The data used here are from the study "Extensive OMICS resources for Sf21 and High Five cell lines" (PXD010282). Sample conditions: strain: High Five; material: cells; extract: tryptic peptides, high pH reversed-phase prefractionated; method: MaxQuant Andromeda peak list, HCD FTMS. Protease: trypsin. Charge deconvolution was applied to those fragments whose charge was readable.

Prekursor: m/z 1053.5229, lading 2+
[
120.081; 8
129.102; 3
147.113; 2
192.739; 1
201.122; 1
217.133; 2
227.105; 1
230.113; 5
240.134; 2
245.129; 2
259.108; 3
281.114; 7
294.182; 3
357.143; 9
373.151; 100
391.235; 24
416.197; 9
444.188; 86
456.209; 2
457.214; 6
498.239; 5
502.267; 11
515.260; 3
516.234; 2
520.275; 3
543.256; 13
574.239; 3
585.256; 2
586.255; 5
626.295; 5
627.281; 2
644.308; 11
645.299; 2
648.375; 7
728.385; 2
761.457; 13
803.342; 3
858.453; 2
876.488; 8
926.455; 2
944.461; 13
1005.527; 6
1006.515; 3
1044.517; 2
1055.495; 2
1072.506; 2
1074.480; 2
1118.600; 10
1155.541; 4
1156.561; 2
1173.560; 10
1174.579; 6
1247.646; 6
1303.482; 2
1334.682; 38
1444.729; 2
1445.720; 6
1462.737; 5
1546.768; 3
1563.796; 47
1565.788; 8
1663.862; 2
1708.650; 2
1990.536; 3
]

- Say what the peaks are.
  147.11 = y1; 294.18 = y2; 391.24 = y3; 520.28 = y4; 648.38 = y5; 761.46 = y6; 876.49 = y7; 1005.53 = y8; 1118.60 = y9; 1247.65 = y10; 1334.68 = y11; 1462.74 = y12; 1563.80 = y13; 259.11 = b2; 373.15 = b3; 444.19 = b4; 543.26 = b5; 644.31 = b6; 129.10 = y1-H2O; 502.27 = y4-H2O; 1444.73 = y12-H2O; 1445.72 = y12-NH3; 1546.77 = y13-NH3; 858.45 = y15-H2O²⁺; 626.30 = b6-H2O; 627.28 = b6-NH3; 515.26 = a5; 1044.52 = prec-H2O²⁺; 201.12 = internal-VT; 217.13 = internal-PF-CO; 230.11 = internal-TQ; 245.13 = internal-PF; 120.08 = F immonium

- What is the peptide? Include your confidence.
  (-17.03)-QFNAVTQSELEDLKEPFK, probability 99%

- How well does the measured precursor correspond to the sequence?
  Calculation gives m/z 1053.5231, hence an error of -0.2 ppm.

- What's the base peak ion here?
  m/z 373.151 is assigned as b3, that is, the first 3 residues (QFN), charge 1+.